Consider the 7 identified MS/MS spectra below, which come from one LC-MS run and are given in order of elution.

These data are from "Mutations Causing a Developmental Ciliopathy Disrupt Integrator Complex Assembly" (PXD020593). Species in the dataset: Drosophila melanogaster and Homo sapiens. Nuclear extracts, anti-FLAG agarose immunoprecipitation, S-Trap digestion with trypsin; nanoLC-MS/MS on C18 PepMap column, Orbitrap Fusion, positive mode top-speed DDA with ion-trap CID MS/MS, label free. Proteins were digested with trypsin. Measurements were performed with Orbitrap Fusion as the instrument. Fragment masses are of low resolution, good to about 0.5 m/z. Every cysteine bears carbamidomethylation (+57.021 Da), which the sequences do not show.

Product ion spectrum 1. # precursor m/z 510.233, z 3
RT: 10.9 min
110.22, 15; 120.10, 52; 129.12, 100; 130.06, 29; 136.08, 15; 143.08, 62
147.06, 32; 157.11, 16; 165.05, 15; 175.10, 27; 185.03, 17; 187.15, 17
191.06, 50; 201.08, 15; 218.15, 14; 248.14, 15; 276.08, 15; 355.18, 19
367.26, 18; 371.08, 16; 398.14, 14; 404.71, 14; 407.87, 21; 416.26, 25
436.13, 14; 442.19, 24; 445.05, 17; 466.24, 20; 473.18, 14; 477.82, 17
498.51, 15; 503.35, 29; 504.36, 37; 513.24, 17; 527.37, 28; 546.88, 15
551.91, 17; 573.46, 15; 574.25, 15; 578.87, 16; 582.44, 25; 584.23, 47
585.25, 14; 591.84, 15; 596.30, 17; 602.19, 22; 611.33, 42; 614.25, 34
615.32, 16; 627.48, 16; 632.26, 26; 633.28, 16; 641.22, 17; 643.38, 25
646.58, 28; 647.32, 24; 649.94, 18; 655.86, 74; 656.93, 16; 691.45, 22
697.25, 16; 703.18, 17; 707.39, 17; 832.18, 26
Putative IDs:
* FCHEEELTQHAK, firm
Protein match: Zinc finger 30C (zf30C, O44122)
Neutral mass: 1527.677 Da
Order taken from the database: T8-Q9
Assigned peaks:
110.22, 15 [none]; 120.10, 52 [immonium F]; 129.12, 100 [y1-H2O]; 130.06, 29 [none]; 136.08, 15 [none]; 143.08, 62 [none]
147.06, 32 [y1]; 157.11, 16 [none]; 165.05, 15 [none]; 175.10, 27 [none]; 185.03, 17 [none]; 187.15, 17 [none]
191.06, 50 [none]; 201.08, 15 [y2-NH3]; 218.15, 14 [y2]; 248.14, 15 [none]; 276.08, 15 [none]; 355.18, 19 [y3]
367.26, 18 [none]; 371.08, 16 [none]; 398.14, 14 [none]; 404.71, 14 [none]; 407.87, 21 [none]; 416.26, 25 [none]
436.13, 14 [none]; 442.19, 24 [none]; 445.05, 17 [b3]; 466.24, 20 [none]; 473.18, 14 [b7²⁺]; 477.82, 17 [none]
498.51, 15 [none]; 503.35, 29 [none]; 504.36, 37 [parent-H2O³⁺]; 513.24, 17 [none]; 527.37, 28 [none]; 546.88, 15 [none]
551.91, 17 [none]; 573.46, 15 [none]; 574.25, 15 [none]; 578.87, 16 [none]; 582.44, 25 [none]; 584.23, 47 [y5]
585.25, 14 [y5 M+1]; 591.84, 15 [none]; 596.30, 17 [none]; 602.19, 22 [none]; 611.33, 42 [y10²⁺]; 614.25, 34 [none]
615.32, 16 [none]; 627.48, 16 [none]; 632.26, 26 [none]; 633.28, 16 [none]; 641.22, 17 [none]; 643.38, 25 [none]
646.58, 28 [none]; 647.32, 24 [none]; 649.94, 18 [none]; 655.86, 74 [none]; 656.93, 16 [none]; 691.45, 22 [y11²⁺]
697.25, 16 [y6]; 703.18, 17 [b5]; 707.39, 17 [none]; 832.18, 26 [b6]

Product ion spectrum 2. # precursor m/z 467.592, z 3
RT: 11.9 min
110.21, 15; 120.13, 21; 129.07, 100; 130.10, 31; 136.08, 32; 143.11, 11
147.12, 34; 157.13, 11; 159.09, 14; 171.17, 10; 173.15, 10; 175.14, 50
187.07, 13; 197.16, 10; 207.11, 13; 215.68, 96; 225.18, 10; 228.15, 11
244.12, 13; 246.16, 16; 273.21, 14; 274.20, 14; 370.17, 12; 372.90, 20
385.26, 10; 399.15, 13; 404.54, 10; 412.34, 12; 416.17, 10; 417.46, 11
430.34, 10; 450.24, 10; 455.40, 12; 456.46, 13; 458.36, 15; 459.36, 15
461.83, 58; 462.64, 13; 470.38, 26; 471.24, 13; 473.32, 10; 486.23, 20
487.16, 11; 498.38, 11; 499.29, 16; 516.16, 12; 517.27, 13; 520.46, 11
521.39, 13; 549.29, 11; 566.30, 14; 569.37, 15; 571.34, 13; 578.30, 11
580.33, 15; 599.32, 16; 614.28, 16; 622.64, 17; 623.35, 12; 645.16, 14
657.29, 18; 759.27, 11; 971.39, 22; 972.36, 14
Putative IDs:
* RLESLQEDVRR, firm
Protein match: Cell division cycle 5, isoform A (Cdc5, Q9W0R0)
Neutral mass: 1399.754 Da
Order taken from the database: R1-L2, Q6-D8, V9-R10
Assigned peaks:
110.21, 15 [none]; 120.13, 21 [none]; 129.07, 100 [a1]; 130.10, 31 [none]; 136.08, 32 [b2²⁺]; 143.11, 11 [none]
147.12, 34 [none]; 157.13, 11 [none]; 159.09, 14 [none]; 171.17, 10 [none]; 173.15, 10 [none]; 175.14, 50 [y1]
187.07, 13 [none]; 197.16, 10 [none]; 207.11, 13 [none]; 215.68, 96 [y3²⁺]; 225.18, 10 [none]; 228.15, 11 [none]
244.12, 13 [none]; 246.16, 16 [none]; 273.21, 14 [none]; 274.20, 14 [none]; 370.17, 12 [none]; 372.90, 20 [none]
385.26, 10 [none]; 399.15, 13 [b3]; 404.54, 10 [none]; 412.34, 12 [none]; 416.17, 10 [none]; 417.46, 11 [none]
430.34, 10 [y3]; 450.24, 10 [none]; 455.40, 12 [none]; 456.46, 13 [none]; 458.36, 15 [y7²⁺]; 459.36, 15 [none]
461.83, 58 [parent-H2O³⁺]; 462.64, 13 [none]; 470.38, 26 [none]; 471.24, 13 [none]; 473.32, 10 [none]; 486.23, 20 [b4 or b8²⁺]
487.16, 11 [none]; 498.38, 11 [none]; 499.29, 16 [none]; 516.16, 12 [none]; 517.27, 13 [none]; 520.46, 11 [none]
521.39, 13 [none]; 549.29, 11 [none]; 566.30, 14 [y9²⁺]; 569.37, 15 [none]; 571.34, 13 [none]; 578.30, 11 [none]
580.33, 15 [none]; 599.32, 16 [b5]; 614.28, 16 [none]; 622.64, 17 [none]; 623.35, 12 [none]; 645.16, 14 [none]
657.29, 18 [none]; 759.27, 11 [none]; 971.39, 22 [b8]; 972.36, 14 [b8 M+1]

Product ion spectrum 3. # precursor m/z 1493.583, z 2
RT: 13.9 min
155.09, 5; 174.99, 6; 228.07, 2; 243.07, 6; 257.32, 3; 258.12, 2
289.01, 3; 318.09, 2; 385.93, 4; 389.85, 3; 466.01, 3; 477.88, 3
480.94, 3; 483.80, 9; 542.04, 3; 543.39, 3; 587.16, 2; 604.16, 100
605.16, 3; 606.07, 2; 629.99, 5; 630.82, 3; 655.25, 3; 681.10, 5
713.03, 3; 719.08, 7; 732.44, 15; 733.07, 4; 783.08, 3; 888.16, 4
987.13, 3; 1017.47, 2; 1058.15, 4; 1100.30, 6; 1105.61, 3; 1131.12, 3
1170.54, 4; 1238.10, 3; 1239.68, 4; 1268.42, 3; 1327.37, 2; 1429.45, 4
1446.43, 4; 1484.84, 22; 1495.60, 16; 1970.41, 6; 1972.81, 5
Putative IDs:
* EEAADDQEQNWQCDTCCNKPTSSGR, good
Protein match: Integrator complex subunit 12 (IntS12, Q9VBB3)
Neutral mass: 2985.151 Da
Order taken from the database: E2-E8, Q9-N18, P20-G24
Assigned peaks:
155.09, 5 [none]; 174.99, 6 [y1]; 228.07, 2 [none]; 243.07, 6 [none]; 257.32, 3 [none]; 258.12, 2 [none]
289.01, 3 [none]; 318.09, 2 [none]; 385.93, 4 [none]; 389.85, 3 [none]; 466.01, 3 [none]; 477.88, 3 [none]
480.94, 3 [none]; 483.80, 9 [none]; 542.04, 3 [none]; 543.39, 3 [none]; 587.16, 2 [y6-NH3]; 604.16, 100 [y6]
605.16, 3 [y6 M+1]; 606.07, 2 [none]; 629.99, 5 [none]; 630.82, 3 [none]; 655.25, 3 [none]; 681.10, 5 [none]
713.03, 3 [none]; 719.08, 7 [none]; 732.44, 15 [y7]; 733.07, 4 [none]; 783.08, 3 [none]; 888.16, 4 [b8]
987.13, 3 [none]; 1017.47, 2 [none]; 1058.15, 4 [none]; 1100.30, 6 [none]; 1105.61, 3 [none]; 1131.12, 3 [none]
1170.54, 4 [none]; 1238.10, 3 [none]; 1239.68, 4 [none]; 1268.42, 3 [none]; 1327.37, 2 [none]; 1429.45, 4 [y24²⁺]
1446.43, 4 [none]; 1484.84, 22 [none]; 1495.60, 16 [none]; 1970.41, 6 [none]; 1972.81, 5 [none]

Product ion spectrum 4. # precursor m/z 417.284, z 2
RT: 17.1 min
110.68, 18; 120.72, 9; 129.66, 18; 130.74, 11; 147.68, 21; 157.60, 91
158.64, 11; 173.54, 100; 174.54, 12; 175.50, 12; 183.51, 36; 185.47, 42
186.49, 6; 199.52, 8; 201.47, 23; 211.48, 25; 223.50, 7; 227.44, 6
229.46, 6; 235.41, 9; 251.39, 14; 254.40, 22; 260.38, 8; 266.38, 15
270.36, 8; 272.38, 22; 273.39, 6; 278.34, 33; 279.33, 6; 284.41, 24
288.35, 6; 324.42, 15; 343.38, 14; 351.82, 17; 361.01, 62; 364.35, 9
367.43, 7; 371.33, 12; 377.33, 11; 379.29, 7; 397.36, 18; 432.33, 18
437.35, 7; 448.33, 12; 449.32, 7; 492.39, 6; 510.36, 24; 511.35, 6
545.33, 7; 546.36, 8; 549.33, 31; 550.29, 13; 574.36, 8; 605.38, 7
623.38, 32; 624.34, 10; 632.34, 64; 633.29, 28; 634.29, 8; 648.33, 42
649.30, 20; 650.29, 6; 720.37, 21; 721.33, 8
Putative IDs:
* LPLILHK, firm
Protein match: Integrator complex subunit 7 (defl, Q9VT41)
Neutral mass: 832.553 Da
Order taken from the database: H6-K7
Assigned peaks:
110.68, 18 [none]; 120.72, 9 [none]; 129.66, 18 [none]; 130.74, 11 [none]; 147.68, 21 [none]; 157.60, 91 [none]
158.64, 11 [none]; 173.54, 100 [none]; 174.54, 12 [none]; 175.50, 12 [none]; 183.51, 36 [none]; 185.47, 42 [none]
186.49, 6 [none]; 199.52, 8 [none]; 201.47, 23 [none]; 211.48, 25 [none]; 223.50, 7 [none]; 227.44, 6 [none]
229.46, 6 [none]; 235.41, 9 [none]; 251.39, 14 [none]; 254.40, 22 [none]; 260.38, 8 [none]; 266.38, 15 [none]
270.36, 8 [none]; 272.38, 22 [none]; 273.39, 6 [none]; 278.34, 33 [none]; 279.33, 6 [none]; 284.41, 24 [y2]
288.35, 6 [none]; 324.42, 15 [b3]; 343.38, 14 [none]; 351.82, 17 [none]; 361.01, 62 [y6²⁺]; 364.35, 9 [none]
367.43, 7 [none]; 371.33, 12 [none]; 377.33, 11 [none]; 379.29, 7 [y3-H2O]; 397.36, 18 [y3]; 432.33, 18 [none]
437.35, 7 [b4]; 448.33, 12 [none]; 449.32, 7 [none]; 492.39, 6 [y4-H2O]; 510.36, 24 [y4]; 511.35, 6 [y4 M+1]
545.33, 7 [none]; 546.36, 8 [none]; 549.33, 31 [none]; 550.29, 13 [none]; 574.36, 8 [none]; 605.38, 7 [none]
623.38, 32 [y5]; 624.34, 10 [y5 M+1]; 632.34, 64 [none]; 633.29, 28 [none]; 634.29, 8 [none]; 648.33, 42 [none]
649.30, 20 [none]; 650.29, 6 [none]; 720.37, 21 [y6]; 721.33, 8 [y6 M+1]

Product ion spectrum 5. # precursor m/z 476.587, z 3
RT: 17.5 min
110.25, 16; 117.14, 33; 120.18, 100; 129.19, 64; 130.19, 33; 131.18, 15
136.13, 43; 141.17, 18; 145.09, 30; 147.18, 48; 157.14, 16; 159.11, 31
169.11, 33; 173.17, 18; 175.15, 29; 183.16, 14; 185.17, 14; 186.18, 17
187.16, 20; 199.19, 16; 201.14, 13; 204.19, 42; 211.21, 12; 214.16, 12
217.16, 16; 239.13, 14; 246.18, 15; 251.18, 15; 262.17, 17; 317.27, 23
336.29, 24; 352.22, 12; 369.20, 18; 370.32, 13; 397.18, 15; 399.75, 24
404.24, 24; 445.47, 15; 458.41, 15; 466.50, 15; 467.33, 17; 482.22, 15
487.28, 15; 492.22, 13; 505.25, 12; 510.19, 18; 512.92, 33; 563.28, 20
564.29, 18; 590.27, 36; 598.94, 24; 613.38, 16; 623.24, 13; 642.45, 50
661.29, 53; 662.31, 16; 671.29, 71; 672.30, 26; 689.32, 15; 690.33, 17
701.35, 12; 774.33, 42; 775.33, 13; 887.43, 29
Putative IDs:
* GSSATHLLADASLGK, firm
Protein match: PNUTSDm protein (PNUTS, Q70HU3)
Neutral mass: 1426.739 Da
Order taken from the database: G1-S2, T5-H6, D10-S12
Assigned peaks:
110.25, 16 [immonium H]; 117.14, 33 [a2]; 120.18, 100 [none]; 129.19, 64 [y1-H2O]; 130.19, 33 [none]; 131.18, 15 [none]
136.13, 43 [none]; 141.17, 18 [none]; 145.09, 30 [b2]; 147.18, 48 [y1]; 157.14, 16 [none]; 159.11, 31 [y3²⁺]
169.11, 33 [none]; 173.17, 18 [none]; 175.15, 29 [none]; 183.16, 14 [none]; 185.17, 14 [none]; 186.18, 17 [y2-H2O]
187.16, 20 [y2-NH3]; 199.19, 16 [none]; 201.14, 13 [none]; 204.19, 42 [y2]; 211.21, 12 [none]; 214.16, 12 [b3-H2O]
217.16, 16 [none]; 239.13, 14 [none]; 246.18, 15 [none]; 251.18, 15 [none]; 262.17, 17 [none]; 317.27, 23 [y3]
336.29, 24 [none]; 352.22, 12 [none]; 369.20, 18 [none]; 370.32, 13 [none]; 397.18, 15 [none]; 399.75, 24 [none]
404.24, 24 [y4 or b5]; 445.47, 15 [none]; 458.41, 15 [none]; 466.50, 15 [none]; 467.33, 17 [none]; 482.22, 15 [none]
487.28, 15 [none]; 492.22, 13 [none]; 505.25, 12 [none]; 510.19, 18 [none]; 512.92, 33 [y10²⁺ or b11²⁺]; 563.28, 20 [y11²⁺]
564.29, 18 [none]; 590.27, 36 [y6]; 598.94, 24 [y12²⁺]; 613.38, 16 [none]; 623.24, 13 [none]; 642.45, 50 [y13²⁺]
661.29, 53 [y7]; 662.31, 16 [y7 M+1]; 671.29, 71 [none]; 672.30, 26 [none]; 689.32, 15 [none]; 690.33, 17 [none]
701.35, 12 [none]; 774.33, 42 [y8]; 775.33, 13 [y8 M+1]; 887.43, 29 [y9]

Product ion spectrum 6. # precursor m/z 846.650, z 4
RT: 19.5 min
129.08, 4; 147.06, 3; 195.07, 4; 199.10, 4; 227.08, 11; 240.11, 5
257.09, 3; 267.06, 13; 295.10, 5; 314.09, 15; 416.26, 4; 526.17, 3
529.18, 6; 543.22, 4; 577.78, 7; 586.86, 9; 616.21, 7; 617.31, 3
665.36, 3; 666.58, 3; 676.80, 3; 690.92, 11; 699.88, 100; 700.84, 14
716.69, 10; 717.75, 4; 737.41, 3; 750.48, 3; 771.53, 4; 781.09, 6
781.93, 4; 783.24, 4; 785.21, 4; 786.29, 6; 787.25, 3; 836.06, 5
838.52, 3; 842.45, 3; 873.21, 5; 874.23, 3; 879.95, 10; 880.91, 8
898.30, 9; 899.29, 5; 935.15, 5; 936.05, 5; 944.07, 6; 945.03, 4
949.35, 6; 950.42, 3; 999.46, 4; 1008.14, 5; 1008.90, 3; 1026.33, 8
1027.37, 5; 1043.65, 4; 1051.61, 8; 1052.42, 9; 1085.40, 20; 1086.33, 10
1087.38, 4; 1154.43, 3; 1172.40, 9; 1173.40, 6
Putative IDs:
* GGEMDHSALQQQSQQAQQPQEKPDAQMFLK, good
Neutral mass: 3382.571 Da
Order taken from the database: G1-H6, S7-A8, S13-Q14, A16-Q18, P19-K22, P23-D24, A25-L29
Assigned peaks:
129.08, 4 [y1-H2O]; 147.06, 3 [y1]; 195.07, 4 [none]; 199.10, 4 [none]; 227.08, 11 [none]; 240.11, 5 [none]
257.09, 3 [none]; 267.06, 13 [none]; 295.10, 5 [none]; 314.09, 15 [b6²⁺]; 416.26, 4 [none]; 526.17, 3 [none]
529.18, 6 [none]; 543.22, 4 [none]; 577.78, 7 [none]; 586.86, 9 [y15³⁺]; 616.21, 7 [none]; 617.31, 3 [none]
665.36, 3 [none]; 666.58, 3 [none]; 676.80, 3 [none]; 690.92, 11 [none]; 699.88, 100 [none]; 700.84, 14 [none]
716.69, 10 [y12²⁺]; 717.75, 4 [none]; 737.41, 3 [y6]; 750.48, 3 [none]; 771.53, 4 [none]; 781.09, 6 [none]
781.93, 4 [none]; 783.24, 4 [none]; 785.21, 4 [b8]; 786.29, 6 [none]; 787.25, 3 [none]; 836.06, 5 [none]
838.52, 3 [none]; 842.45, 3 [none]; 873.21, 5 [none]; 874.23, 3 [none]; 879.95, 10 [y15²⁺]; 880.91, 8 [none]
898.30, 9 [b9]; 899.29, 5 [b9 M+1]; 935.15, 5 [none]; 936.05, 5 [none]; 944.07, 6 [y16²⁺]; 945.03, 4 [none]
949.35, 6 [y8]; 950.42, 3 [y8 M+1]; 999.46, 4 [none]; 1008.14, 5 [none]; 1008.90, 3 [none]; 1026.33, 8 [b10]
1027.37, 5 [b10 M+1]; 1043.65, 4 [none]; 1051.61, 8 [y18²⁺]; 1052.42, 9 [none]; 1085.40, 20 [none]; 1086.33, 10 [none]
1087.38, 4 [none]; 1154.43, 3 [b11]; 1172.40, 9 [none]; 1173.40, 6 [none]

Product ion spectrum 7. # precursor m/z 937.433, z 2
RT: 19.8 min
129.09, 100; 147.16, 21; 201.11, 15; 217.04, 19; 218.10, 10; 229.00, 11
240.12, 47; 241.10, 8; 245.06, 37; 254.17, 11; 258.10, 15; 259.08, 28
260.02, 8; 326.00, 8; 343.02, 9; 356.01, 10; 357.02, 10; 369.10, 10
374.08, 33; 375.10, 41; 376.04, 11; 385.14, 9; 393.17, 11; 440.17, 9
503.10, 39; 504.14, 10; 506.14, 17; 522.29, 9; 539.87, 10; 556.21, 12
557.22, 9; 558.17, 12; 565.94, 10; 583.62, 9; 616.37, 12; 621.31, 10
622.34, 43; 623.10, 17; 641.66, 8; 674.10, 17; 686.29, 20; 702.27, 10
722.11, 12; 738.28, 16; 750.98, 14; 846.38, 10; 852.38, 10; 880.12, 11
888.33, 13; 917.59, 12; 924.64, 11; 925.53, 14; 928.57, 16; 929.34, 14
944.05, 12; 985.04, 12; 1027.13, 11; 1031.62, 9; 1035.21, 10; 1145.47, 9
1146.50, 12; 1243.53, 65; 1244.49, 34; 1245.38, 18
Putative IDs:
* DEEEKPPVVETDMPMK, firm
Protein match: Integrator complex subunit 4 (IntS4, Q9W3E1)
Neutral mass: 1872.851 Da
Order taken from the database: P7-T11, P14-M15
Assigned peaks:
129.09, 100 [y1-H2O]; 147.16, 21 [y1]; 201.11, 15 [none]; 217.04, 19 [a2]; 218.10, 10 [none]; 229.00, 11 [none]
240.12, 47 [none]; 241.10, 8 [none]; 245.06, 37 [b2]; 254.17, 11 [none]; 258.10, 15 [none]; 259.08, 28 [none]
260.02, 8 [none]; 326.00, 8 [none]; 343.02, 9 [none]; 356.01, 10 [b3-H2O]; 357.02, 10 [none]; 369.10, 10 [none]
374.08, 33 [b3]; 375.10, 41 [y3]; 376.04, 11 [y3 M+1]; 385.14, 9 [none]; 393.17, 11 [none]; 440.17, 9 [none]
503.10, 39 [b4]; 504.14, 10 [b4 M+1]; 506.14, 17 [y4]; 522.29, 9 [none]; 539.87, 10 [none]; 556.21, 12 [none]
557.22, 9 [none]; 558.17, 12 [none]; 565.94, 10 [none]; 583.62, 9 [none]; 616.37, 12 [none]; 621.31, 10 [y5]
622.34, 43 [y11²⁺]; 623.10, 17 [none]; 641.66, 8 [none]; 674.10, 17 [none]; 686.29, 20 [y12²⁺]; 702.27, 10 [none]
722.11, 12 [none]; 738.28, 16 [none]; 750.98, 14 [y13²⁺]; 846.38, 10 [none]; 852.38, 10 [none]; 880.12, 11 [y15²⁺]
888.33, 13 [none]; 917.59, 12 [none]; 924.64, 11 [none]; 925.53, 14 [none]; 928.57, 16 [parent-H2O²⁺]; 929.34, 14 [none]
944.05, 12 [none]; 985.04, 12 [none]; 1027.13, 11 [none]; 1031.62, 9 [none]; 1035.21, 10 [none]; 1145.47, 9 [none]
1146.50, 12 [y10]; 1243.53, 65 [y11]; 1244.49, 34 [y11 M+1]; 1245.38, 18 [none]